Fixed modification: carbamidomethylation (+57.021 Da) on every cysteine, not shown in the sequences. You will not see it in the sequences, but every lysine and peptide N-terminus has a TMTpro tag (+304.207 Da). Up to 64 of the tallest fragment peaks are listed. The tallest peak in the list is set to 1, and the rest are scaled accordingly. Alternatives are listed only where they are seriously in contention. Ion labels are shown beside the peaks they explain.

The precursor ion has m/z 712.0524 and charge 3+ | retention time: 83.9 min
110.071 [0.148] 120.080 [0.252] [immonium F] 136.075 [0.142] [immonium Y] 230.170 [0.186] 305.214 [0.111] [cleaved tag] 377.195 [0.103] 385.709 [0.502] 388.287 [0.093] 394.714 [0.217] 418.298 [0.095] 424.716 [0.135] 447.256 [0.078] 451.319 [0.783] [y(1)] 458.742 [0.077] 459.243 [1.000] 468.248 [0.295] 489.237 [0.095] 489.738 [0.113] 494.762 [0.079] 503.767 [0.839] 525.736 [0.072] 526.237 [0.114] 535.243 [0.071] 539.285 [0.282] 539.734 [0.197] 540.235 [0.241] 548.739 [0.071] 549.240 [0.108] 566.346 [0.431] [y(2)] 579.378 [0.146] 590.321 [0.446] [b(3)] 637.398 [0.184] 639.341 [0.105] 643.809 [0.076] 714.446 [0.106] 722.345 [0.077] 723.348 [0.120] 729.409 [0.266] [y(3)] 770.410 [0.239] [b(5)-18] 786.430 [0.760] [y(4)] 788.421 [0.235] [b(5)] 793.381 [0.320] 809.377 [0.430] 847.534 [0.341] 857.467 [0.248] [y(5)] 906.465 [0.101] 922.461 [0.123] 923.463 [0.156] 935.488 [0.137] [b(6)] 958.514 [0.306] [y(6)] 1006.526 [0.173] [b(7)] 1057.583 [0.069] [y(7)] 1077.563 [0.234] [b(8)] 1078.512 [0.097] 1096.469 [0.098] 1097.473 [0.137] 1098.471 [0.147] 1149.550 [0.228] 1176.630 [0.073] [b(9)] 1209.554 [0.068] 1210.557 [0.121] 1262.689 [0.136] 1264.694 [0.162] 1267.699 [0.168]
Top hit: NGNPTFAAVTAGYDK [99%]
Modified residues: only the fixed ones
Molecular formula: C83[13C]14H150N20[15N]4O29
Monoisotopic mass: 2133.1352 Da
Mass error: +0.1 ppm
Explained intensity: 36%
From protein: Transmembrane protein 131 (TMEM131, Q92545)
Residues: 1654-1668
Protein's organism: Homo sapiens
Observed mass: 2133.135 Da

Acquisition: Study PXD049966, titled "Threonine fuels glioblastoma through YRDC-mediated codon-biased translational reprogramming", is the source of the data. Species of origin: Homo sapiens. Sample conditions: strain: GSC456; material: glioblastoma stem cells; health: glioblastoma; fraction: 04. Enzymatic digestion was performed using trypsin. Fragmentation by HCD; spectra measured on Orbitrap Fusion Lumos.